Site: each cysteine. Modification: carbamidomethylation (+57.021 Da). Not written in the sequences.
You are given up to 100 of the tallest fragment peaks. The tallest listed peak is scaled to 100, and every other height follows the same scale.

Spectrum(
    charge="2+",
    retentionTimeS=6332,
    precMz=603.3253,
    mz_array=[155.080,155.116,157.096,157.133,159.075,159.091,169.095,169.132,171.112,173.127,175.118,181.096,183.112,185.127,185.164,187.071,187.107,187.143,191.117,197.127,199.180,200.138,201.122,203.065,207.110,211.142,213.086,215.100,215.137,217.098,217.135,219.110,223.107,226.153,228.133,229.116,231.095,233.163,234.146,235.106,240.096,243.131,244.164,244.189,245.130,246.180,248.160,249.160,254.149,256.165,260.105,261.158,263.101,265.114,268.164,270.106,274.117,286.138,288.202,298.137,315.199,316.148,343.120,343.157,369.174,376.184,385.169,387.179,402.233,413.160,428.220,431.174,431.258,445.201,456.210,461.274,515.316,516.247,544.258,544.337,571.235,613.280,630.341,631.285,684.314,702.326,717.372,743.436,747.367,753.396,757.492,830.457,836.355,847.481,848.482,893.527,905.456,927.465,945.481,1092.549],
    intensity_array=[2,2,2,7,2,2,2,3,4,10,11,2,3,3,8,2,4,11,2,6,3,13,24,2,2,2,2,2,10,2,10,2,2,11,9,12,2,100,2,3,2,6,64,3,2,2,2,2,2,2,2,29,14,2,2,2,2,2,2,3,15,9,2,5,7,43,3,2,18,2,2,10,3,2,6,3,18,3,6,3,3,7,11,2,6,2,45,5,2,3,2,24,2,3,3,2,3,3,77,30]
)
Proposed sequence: IFDISDLSAPK
Confidence: confident
Formula: C55H88N12O18 | Theoretical neutral mass: 1204.6340 Da | Mass error: +1.7 ppm | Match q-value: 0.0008 | Measured neutral mass: 1204.636 Da | Order taken from the database: P10-K11
Assignments:
a2: 233.163
y9: 945.481
y2: 244.164
y7: 717.372
b3: 376.184
y10: 1092.549
b2: 261.158
y8: 830.457
internal IS: 201.122
y4: 402.233
y5: 515.316
y3: 315.199
internal FD: 263.101
internal DI: 229.116
y6: 630.341
y2-H2O: 226.153
internal DISD: 431.174
internal IS-CO: 173.127
internal DIS: 316.148
internal IS-H2O: 183.112
y9-H2O: 927.465
internal DIS-H2O: 298.137
internal FD-CO: 235.106
internal AP: 169.095
internal SD: 203.065
internal SA: 159.075

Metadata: The protease used was trypsin. Spectra from Q Exactive.